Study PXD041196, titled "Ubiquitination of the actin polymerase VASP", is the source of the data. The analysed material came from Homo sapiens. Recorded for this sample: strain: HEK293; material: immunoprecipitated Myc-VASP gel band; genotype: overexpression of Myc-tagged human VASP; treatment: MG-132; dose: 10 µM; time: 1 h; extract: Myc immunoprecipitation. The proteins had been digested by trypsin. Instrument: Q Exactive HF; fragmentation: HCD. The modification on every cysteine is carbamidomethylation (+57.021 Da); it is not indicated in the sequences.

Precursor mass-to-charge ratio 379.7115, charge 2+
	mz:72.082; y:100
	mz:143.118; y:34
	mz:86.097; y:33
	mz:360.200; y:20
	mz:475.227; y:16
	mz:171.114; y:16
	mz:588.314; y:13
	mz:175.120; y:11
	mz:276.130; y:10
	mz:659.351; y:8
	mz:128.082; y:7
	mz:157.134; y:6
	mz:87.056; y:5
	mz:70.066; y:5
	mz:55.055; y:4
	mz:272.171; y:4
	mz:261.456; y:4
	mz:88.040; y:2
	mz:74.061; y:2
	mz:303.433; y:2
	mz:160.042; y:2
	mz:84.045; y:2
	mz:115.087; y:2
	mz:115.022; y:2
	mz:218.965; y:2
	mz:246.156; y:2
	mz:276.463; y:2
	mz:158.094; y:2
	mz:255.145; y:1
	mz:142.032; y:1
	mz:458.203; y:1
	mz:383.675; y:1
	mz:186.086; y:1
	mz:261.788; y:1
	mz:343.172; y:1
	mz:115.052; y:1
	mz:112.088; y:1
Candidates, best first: {"VAIDNAR": 0.80, "VALDNAR": 0.15}
Marked peaks (best match): {"175.120": "y_1", "246.156": "y_2", "360.200": "y_3", "475.227": "y_4", "588.314": "y_5", "659.351": "y_6", "171.114": "b_2", "158.094": "y_1-NH3", "343.172": "y_3-NH3", "458.203": "y_4-NH3", "143.118": "a_2", "72.082": "immonium V", "86.097": "immonium L/I", "87.056": "immonium N", "88.040": "immonium D", "112.088": "immonium R-NH3"}